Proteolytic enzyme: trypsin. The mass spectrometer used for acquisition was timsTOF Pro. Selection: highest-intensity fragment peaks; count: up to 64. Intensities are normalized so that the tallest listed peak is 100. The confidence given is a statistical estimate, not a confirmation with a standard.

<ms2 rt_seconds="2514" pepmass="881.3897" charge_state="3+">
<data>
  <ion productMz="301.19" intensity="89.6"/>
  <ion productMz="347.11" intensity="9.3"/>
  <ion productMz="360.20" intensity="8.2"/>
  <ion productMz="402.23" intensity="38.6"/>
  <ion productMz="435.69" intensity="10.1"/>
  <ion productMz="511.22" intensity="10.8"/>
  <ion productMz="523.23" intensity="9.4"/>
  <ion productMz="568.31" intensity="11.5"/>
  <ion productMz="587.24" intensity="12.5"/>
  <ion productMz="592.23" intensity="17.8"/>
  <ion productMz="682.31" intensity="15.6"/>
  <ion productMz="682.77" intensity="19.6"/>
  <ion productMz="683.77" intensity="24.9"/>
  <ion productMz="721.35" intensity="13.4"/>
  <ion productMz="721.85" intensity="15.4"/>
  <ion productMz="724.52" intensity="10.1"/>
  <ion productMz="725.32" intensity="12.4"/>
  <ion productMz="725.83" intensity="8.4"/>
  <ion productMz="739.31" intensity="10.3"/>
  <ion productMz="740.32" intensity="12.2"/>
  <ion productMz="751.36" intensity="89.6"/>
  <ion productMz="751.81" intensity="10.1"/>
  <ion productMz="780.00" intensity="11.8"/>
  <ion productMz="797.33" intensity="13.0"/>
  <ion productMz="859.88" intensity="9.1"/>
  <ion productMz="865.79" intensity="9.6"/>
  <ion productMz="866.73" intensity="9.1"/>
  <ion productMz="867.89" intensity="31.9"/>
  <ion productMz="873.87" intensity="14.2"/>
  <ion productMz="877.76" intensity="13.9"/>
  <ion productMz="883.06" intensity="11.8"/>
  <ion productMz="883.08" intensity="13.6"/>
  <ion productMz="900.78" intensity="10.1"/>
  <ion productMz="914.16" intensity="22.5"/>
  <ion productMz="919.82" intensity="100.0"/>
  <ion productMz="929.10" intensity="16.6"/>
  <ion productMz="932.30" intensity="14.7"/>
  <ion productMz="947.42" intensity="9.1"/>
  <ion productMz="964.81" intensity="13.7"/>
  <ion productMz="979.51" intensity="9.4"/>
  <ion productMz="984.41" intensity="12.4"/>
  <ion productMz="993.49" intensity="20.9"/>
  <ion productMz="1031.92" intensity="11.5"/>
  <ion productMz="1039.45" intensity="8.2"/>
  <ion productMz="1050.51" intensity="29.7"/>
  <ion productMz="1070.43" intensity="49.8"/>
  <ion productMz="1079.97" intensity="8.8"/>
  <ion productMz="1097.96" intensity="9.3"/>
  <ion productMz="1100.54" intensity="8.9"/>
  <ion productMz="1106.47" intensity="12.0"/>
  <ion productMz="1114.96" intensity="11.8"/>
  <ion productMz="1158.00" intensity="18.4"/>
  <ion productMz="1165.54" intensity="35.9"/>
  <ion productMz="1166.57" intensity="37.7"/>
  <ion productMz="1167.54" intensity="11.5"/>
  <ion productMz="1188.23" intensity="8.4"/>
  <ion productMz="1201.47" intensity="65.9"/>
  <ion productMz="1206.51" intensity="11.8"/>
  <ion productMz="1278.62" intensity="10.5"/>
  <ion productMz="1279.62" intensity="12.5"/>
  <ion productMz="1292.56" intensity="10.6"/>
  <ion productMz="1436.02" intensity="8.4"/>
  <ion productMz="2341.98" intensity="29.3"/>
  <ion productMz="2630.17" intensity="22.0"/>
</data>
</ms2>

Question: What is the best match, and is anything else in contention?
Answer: IGHDQMWDSMYLDGLEDAYTPGK (firm, 99%)

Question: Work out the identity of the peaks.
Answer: 301.19: y3; 402.23: y4; 592.23: b10-H2O(2+); 682.31: b6; 682.77: b11(2+); 721.35: y13(2+); 721.85: y13(2+) iso1; 739.31: b12(2+); 751.36: y7; 993.49: y9; 1039.45: b18(2+); 1050.51: y10; 1070.43: b9; 1165.54: y11; 1201.47: b10; 1278.62: y12; 1279.62: y12 iso1; 2341.98: b20

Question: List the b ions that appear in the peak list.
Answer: b6, b9, b10, b11, b12, b18 and b20.

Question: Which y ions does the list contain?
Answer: y3, y4, y7, y9, y10, y11, y12 and y13.

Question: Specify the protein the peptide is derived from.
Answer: Acetyl-CoA acetyltransferase (CCNA_00938, A0A0H3C4Z7), residues 137 to 159.

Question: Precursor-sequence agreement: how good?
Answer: Theoretical m/z = 881.3894, thus error = +0.3 ppm.